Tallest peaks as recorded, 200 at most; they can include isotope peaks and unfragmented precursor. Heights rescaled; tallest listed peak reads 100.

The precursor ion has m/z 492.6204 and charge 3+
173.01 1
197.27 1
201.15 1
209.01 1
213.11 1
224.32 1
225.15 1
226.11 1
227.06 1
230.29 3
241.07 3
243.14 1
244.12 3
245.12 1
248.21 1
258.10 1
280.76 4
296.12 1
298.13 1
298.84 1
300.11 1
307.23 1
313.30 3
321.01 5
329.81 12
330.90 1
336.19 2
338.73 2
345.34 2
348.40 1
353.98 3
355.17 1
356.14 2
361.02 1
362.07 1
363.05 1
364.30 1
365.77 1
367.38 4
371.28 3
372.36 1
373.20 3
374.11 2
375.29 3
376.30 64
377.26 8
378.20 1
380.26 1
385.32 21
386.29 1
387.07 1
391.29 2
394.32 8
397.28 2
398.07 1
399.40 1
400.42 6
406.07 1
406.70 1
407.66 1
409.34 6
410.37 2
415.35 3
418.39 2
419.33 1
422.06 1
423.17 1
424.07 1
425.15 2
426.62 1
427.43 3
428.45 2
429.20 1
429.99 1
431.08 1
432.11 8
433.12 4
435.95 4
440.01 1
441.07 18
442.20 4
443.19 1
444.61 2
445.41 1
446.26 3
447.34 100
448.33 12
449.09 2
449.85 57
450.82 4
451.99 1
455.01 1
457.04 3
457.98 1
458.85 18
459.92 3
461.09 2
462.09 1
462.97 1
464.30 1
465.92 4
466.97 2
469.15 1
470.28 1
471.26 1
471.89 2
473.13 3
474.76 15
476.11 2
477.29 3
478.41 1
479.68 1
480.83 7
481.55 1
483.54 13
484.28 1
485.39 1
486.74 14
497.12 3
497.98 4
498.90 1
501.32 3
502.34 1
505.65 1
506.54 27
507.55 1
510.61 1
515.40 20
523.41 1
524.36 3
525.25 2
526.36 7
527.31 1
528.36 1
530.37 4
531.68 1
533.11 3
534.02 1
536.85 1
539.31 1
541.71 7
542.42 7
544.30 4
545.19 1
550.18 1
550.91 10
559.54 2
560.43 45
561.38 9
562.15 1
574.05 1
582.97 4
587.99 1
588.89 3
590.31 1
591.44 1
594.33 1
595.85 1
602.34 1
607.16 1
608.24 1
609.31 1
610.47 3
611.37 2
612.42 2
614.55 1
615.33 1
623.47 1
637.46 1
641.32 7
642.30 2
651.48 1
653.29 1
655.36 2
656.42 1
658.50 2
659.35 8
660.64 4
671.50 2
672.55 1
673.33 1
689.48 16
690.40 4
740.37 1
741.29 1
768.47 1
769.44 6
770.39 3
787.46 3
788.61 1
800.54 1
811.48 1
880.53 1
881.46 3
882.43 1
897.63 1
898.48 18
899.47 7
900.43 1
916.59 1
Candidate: EGK[TMT6plex]DQELAK[TMT6plex] [secure]
PTMs: a TMT 6/10/11-plex tag on K3 and a TMT 6/10/11-plex tag on K9; Elemental formula: C58[13C]8H112N14[15N]2O21; Calculated mass: 1474.8397 Da; Matched intensity: 57%; Stretches of unproven order: E1-K3
Labelled peaks: y1 376.30, y1 iso1 377.26, b5-H2O++ 385.32, b5++ 394.32, y5++ 409.34, y2 447.34, y2 iso1 448.33, y8+++ or b6-H2O++ 449.85, b6++ 458.85, prec-H2O+++ 486.74, b7-H2O++ 506.54, b7++ 515.40, b3-H2O 526.36, b3-H2O iso1 527.31, b3 544.30, b3 iso1 545.19, b8++ 550.91, y3 560.43, y3 iso1 561.38, b4 659.35, y4 689.48, y4 iso1 690.40, b5-H2O 769.44, b5 787.46, b5 iso1 788.61, b6-H2O 898.48

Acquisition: This sample is of Homo sapiens origin. Live SH-SY5Y cells treated with probe (5 µM) ± competitor (25 µM) 30 min; lysis, CuAAC click to biotin-azide, MeOH/CHCl3 precipitation, reduction/alkylation, streptavidin enrichment, on-bead trypsin digestion, TMT labelling, fractionation; Orbitrap Fusion Lumos. The sample: strain: SH-SY5Y; material: cell lysate; extract: streptavidin enrichment of probe-labelled proteins. Protein digestion was performed with trypsin. Data were collected with CID fragmentation on Orbitrap Fusion Lumos. The fragment scans are low resolution (about ±0.5 m/z).